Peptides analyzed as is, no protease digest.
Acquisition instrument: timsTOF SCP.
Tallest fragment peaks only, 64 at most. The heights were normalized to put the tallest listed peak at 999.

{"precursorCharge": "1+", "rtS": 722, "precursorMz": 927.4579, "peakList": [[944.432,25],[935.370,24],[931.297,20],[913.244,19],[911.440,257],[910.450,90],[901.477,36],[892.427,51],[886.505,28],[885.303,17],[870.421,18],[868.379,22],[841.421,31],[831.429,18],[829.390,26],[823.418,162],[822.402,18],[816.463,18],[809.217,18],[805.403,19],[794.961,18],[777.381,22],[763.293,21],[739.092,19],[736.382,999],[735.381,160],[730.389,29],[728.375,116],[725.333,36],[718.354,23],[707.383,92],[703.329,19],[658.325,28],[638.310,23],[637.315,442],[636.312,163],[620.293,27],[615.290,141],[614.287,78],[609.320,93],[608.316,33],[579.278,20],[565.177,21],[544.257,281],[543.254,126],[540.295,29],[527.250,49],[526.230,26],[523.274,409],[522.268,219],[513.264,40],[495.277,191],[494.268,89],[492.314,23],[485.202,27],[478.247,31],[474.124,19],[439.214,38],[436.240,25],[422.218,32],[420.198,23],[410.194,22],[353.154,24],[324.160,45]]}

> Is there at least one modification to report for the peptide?
Nope.

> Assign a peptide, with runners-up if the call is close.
{"AEIAHNVSS": "99%"}

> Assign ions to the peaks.
522.268	b5
636.312	b6
735.381	b7
543.254	y5
707.383	a7
494.268	a5
614.287	y6
608.316	a6
526.230	y5-NH3
718.354	b7-NH3